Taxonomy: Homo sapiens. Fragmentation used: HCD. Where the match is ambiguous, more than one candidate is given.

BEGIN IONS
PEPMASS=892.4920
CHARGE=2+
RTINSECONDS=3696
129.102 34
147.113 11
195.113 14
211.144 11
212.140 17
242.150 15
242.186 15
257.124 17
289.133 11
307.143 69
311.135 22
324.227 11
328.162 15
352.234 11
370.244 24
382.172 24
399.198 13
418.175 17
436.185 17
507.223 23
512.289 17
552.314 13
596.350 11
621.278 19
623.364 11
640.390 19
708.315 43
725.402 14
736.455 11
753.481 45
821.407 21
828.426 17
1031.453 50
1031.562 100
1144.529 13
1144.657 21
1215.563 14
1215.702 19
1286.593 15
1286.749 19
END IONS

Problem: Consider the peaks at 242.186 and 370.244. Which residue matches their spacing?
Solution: The two peaks differ by 128.058; this matches glutamine (Q), residue mass 128.059.

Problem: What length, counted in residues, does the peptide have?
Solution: Its length is 16 residues.

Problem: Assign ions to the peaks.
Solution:
147.11,y(1)
307.14,y(2)
436.19,y(3)
507.22,y(4)
242.19,b(2)
370.24,b(3)
129.10,y(1)-H2O
289.13,y(2)-H2O
418.18,y(3)-H2O
352.23,b(3)-H2O
552.31,b(5)-NH3
324.23,internal-LPL
328.16,internal-QQA
399.20,internal-QQAA

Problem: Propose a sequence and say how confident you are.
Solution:
1) KLQQAALPLLSNAEC(cam)K, 99%

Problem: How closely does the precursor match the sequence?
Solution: With a calculated m/z of 892.4904, the error comes to +1.8 ppm.

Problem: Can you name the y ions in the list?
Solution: y1, y2, y3 and y4.